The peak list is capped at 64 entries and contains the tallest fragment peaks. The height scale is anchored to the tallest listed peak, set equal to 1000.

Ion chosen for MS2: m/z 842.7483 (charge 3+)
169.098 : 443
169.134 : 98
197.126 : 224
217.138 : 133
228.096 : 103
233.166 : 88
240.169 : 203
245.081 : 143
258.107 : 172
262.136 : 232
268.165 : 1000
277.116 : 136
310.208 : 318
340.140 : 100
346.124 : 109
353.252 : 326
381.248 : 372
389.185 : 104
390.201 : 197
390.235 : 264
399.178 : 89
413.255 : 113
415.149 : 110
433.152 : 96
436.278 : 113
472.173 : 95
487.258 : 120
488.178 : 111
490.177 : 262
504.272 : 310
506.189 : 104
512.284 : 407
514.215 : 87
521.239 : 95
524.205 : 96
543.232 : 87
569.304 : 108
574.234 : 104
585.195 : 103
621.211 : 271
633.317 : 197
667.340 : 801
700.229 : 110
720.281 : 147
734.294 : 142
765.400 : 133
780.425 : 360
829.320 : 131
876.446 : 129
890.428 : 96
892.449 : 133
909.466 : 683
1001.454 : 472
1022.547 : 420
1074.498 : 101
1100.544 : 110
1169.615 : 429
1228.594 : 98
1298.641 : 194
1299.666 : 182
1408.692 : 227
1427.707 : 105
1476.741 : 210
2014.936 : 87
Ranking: {"APVIMGSTEDVQEFLEIYNKDK": "confident"}
Modified residues: none; Elemental formula: C112H176N26O38S; Precursor error: -5.1 ppm; Cleavages seen: 16 of 21; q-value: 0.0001; Source protein: Fructose-1,6-bisphosphatase 1 (Fbp1, P19112); Protein positions: 315-336; Neutral mass: 2525.223 Da; Residues the ladder does not order: A1-P2, S7-D10, D21-K22
Fragment annotation:
169.098 : 443 b2
169.134 : 98 internal PV-CO
197.126 : 224 internal PV
217.138 : 133 ?
228.096 : 103 ?
233.166 : 88 ?
240.169 : 203 a3
245.081 : 143 ?
258.107 : 172 internal QE
262.136 : 232 y2
268.165 : 1000 b3
277.116 : 136 internal EF
310.208 : 318 ?
340.140 : 100 ?
346.124 : 109 internal TED
353.252 : 326 a4
381.248 : 372 b4
389.185 : 104 internal IMGS
390.201 : 197 internal EFL
390.235 : 264 y3
399.178 : 89 ?
413.255 : 113 ?
415.149 : 110 ?
433.152 : 96 internal STED
436.278 : 113 ?
472.173 : 95 ?
487.258 : 120 y4-NH3
488.178 : 111 ?
490.177 : 262 ?
504.272 : 310 y4
506.189 : 104 ?
512.284 : 407 b5
514.215 : 87 ?
521.239 : 95 ?
524.205 : 96 ?
543.232 : 87 ?
569.304 : 108 b6
574.234 : 104 ?
585.195 : 103 ?
621.211 : 271 ?
633.317 : 197 ?
667.340 : 801 y5
700.229 : 110 ?
720.281 : 147 ?
734.294 : 142 ?
765.400 : 133 ?
780.425 : 360 y6
829.320 : 131 ?
876.446 : 129 ?
890.428 : 96 ?
892.449 : 133 y7-NH3
909.466 : 683 y7
1001.454 : 472 b10
1022.547 : 420 y8
1074.498 : 101 ?
1100.544 : 110 b11
1169.615 : 429 y9
1228.594 : 98 b12
1298.641 : 194 y10
1299.666 : 182 ?
1408.692 : 227 y11-H2O
1427.707 : 105 ?
1476.741 : 210 ?
2014.936 : 87 y17

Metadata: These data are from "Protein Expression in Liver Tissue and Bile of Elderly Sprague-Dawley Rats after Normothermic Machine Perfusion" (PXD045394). Organism: Rattus norvegicus. Recorded for this sample: strain: Sprague-Dawley; material: liver tissue. The proteins had been digested by trypsin. The instrument used was impact II.